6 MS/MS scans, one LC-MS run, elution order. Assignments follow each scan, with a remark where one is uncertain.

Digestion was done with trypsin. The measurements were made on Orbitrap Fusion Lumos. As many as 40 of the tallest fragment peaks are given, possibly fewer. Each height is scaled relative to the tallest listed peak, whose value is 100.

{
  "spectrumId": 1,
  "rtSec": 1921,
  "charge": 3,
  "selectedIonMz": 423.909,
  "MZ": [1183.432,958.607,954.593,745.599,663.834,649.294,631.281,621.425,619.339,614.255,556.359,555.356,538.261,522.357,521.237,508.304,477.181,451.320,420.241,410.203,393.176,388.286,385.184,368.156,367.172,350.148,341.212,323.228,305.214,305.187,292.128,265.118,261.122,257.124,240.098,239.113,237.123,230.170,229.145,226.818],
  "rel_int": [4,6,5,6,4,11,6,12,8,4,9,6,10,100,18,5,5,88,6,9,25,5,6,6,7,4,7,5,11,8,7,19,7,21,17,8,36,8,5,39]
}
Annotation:
237.12: a_2
257.12: int(QQ)
265.12: b_2
292.13: int(YQ)
305.21: intact tag
385.18: int(QQQ)
393.18: b_3
451.32: y_1
521.24: b_4
522.36: y_2
621.43: y_3
631.28: b_5-H2O
649.29: b_5
Possible sequences:
- TYQQQVAK(tmtpro)	secure, 99%
Elemental formula: C50[13C]7H93N13[15N]2O17
Monoisotopic mass: 1268.7049 Da
Bonds covered: 6 of 7

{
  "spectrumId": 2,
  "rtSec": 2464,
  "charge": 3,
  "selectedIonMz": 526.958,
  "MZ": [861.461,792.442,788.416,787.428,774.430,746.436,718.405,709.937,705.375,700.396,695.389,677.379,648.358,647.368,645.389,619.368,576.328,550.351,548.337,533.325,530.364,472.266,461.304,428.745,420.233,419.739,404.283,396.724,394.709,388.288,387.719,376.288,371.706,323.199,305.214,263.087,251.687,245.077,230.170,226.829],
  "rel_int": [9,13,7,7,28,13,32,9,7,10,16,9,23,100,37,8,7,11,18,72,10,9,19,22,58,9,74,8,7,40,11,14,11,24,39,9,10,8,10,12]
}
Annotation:
245.08: y_2-H2O
263.09: y_2
305.21: intact tag
376.29: a_1
387.72: y_4-H2O 2+
396.72: y_4 2+
404.28: b_1
530.36: int(PK(tmtpro))
533.33: b_2
548.34: int(K(tmtpro)D)
619.37: a_3
645.39: int(PK(tmtpro)D)
647.37: b_3
677.38: y_3-H2O
695.39: y_3
700.40: b_4-H2O
718.41: b_4
774.43: y_4-H2O
787.43: b_5
792.44: y_4
861.46: y_5
Possible sequences:
- (tmtpro)-VENAS(-h2o)PK(tmtpro)DE	probable, 85%
Elemental formula: C56[13C]14H113N13[15N]4O23
Monoisotopic mass: 1577.8546 Da
Bonds covered: 7 of 8

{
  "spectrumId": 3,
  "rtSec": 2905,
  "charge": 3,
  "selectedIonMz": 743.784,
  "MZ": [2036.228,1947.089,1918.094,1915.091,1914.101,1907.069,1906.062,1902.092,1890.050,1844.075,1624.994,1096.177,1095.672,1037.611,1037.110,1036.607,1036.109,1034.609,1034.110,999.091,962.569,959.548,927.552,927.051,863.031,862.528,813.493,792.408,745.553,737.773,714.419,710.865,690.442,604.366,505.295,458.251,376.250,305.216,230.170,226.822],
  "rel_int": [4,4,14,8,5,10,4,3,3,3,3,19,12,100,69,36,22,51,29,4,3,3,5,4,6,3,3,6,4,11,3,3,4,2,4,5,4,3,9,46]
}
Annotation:
305.22: intact tag
376.25: b_1
458.25: y_3
505.30: b_2
604.37: b_3
690.44: y_6 2+
737.77: prec-NH3 3+
862.53: y_10 2+
863.03: y_10 2+ 13C
927.05: y_11 2+
927.55: y_11 2+ 13C
1624.99: y_9
2036.23: b_11-H2O
Possible sequences:
- (tmtpro)-AEVTGSGK(tmtpro)K(tmtpro)PWR at M+1	favoured, 80%

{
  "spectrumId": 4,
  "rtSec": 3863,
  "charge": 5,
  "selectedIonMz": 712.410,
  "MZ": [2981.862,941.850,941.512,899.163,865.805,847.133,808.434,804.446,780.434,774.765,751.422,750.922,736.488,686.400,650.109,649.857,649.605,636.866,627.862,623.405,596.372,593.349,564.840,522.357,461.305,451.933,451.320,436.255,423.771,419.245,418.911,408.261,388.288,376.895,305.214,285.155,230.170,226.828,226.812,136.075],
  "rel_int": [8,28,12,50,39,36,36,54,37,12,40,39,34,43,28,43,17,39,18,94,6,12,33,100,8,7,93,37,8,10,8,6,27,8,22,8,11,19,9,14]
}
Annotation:
136.08: imm Y
285.16: int(QGV)
305.21: intact tag
408.26: a_1
423.77: y_5-H2O 2+
436.26: b_1
451.32: y_1
522.36: y_2
564.84: b_4 2+
593.35: b_5 2+
596.37: int(YK(tmtpro))
623.41: y_3
627.86: b_6-H2O 2+
636.87: b_6 2+
686.40: b_7 2+
736.49: y_4
750.92: b_8 2+
751.42: b_8 2+ 13C
780.43: b_13 3+
808.43: b_9 2+
865.81: b_16 3+
941.51: b_18 3+
941.85: b_18 3+ 13C
Possible sequences:
- (tmtpro)-MPYK(tmtpro)GSVEN(deam)GAYK(tmtpro)AQGVQLTAK(tmtpro)	probable, 95%
Elemental formula: C135[13C]28H265N31[15N]8O45S
Monoisotopic mass: 3557.0070 Da
Bonds covered: 13 of 21

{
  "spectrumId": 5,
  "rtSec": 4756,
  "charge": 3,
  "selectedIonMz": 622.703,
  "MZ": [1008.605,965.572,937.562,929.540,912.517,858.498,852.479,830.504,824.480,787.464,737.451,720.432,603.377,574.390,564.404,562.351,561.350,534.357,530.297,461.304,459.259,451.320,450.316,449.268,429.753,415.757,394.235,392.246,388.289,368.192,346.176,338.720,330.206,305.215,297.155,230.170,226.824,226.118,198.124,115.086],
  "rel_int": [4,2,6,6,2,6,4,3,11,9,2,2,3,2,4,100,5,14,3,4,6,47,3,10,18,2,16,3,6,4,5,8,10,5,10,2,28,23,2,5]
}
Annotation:
198.12: int(PQ-CO)
226.12: int(PQ)
297.16: int(PQA)
305.22: intact tag
368.19: int(PQAA)
392.25: b_1
449.27: b_2
451.32: y_1
534.36: a_3
562.35: b_3
564.40: y_2
787.46: b_5
824.48: y_4
830.50: a_6
858.50: b_6
912.52: b_7-NH3
929.54: b_7
937.56: y_5
1008.61: y_6
Possible sequences:
- (tmtpro)-SGLPQAALN(-nh3)YIK(tmtpro)	favoured, 75%

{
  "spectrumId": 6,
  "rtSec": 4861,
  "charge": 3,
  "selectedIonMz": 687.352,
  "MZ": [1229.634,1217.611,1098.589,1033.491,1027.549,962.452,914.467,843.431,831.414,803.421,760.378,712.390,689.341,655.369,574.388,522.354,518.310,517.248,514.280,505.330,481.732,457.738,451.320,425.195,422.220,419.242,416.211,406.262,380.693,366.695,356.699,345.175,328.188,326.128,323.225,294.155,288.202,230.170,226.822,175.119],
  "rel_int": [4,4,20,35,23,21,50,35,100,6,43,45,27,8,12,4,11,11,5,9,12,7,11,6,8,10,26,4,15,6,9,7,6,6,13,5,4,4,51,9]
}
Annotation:
175.12: y_1
288.20: y_2
294.16: int(GHV)
326.13: int(MGH)
328.19: y_5 2+
356.70: y_6 2+
419.24: y_3
422.22: y_7 2+
425.20: int(MGHV)
457.74: y_8 2+
514.28: y_9 2+
518.31: y_4
655.37: y_5
689.34: b_4
712.39: y_6
760.38: b_5
803.42: a_6
831.41: b_6
843.43: y_7
914.47: y_8
962.45: b_7
1027.55: y_9
1033.49: b_8
1098.59: y_10
1217.61: b_10
1229.63: y_11
Possible sequences:
- (tmtpro)-Q(-nh3)GTDAAMALAMGHVMLR	favoured, 70%